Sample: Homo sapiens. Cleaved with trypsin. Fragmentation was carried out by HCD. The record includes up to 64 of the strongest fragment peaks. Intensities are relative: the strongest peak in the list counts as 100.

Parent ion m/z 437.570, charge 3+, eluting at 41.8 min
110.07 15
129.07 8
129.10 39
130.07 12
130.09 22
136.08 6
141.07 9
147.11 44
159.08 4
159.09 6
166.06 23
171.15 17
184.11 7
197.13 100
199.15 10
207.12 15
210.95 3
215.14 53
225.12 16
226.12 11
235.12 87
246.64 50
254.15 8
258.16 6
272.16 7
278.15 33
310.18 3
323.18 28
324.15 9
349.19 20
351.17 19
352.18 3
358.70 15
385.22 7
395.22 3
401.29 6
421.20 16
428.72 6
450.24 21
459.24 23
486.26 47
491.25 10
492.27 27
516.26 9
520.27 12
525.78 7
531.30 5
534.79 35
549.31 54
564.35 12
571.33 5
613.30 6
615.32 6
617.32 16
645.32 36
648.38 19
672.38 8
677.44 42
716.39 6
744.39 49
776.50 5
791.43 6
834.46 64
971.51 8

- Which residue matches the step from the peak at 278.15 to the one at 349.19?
  Subtraction gives 71.04, which matches the residue mass of alanine (A) (71.04).

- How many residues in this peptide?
  11 residues in total.

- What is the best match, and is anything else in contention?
  ELPHWVLSAMK [0.99]

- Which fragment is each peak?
  147.11 (y1), 278.15 (y2), 349.19 (y3), 549.31 (y5), 648.38 (y6), 834.46 (y7), 971.51 (y8), 486.26 (y8^2), 534.79 (y9^2), 129.10 (y1-H2O), 130.09 (y1-NH3), 531.30 (y5-H2O), 525.78 (y9-H2O^2), 225.12 (b2-H2O), 459.24 (b4-H2O), 645.32 (b5-H2O), 744.39 (b6-H2O), 215.14 (a2), 141.07 (internal SA-H2O), 159.08 (internal SA), 207.12 (internal PH-CO), 235.12 (internal PH), 254.15 (internal LSA-H2O), 272.16 (internal LSA), 324.15 (internal HW), 421.20 (internal PHW), 520.27 (internal PHWV), 110.07 (imm. H), 159.09 (imm. W)

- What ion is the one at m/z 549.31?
  m/z 549.31, ion y5, the last 5 residues (LSAMK), charge 1+.

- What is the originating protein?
  DEP domain-containing protein 1B (DEPDC1B, Q8WUY9), residues 238 to 248.

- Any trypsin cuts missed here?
  Count: 0.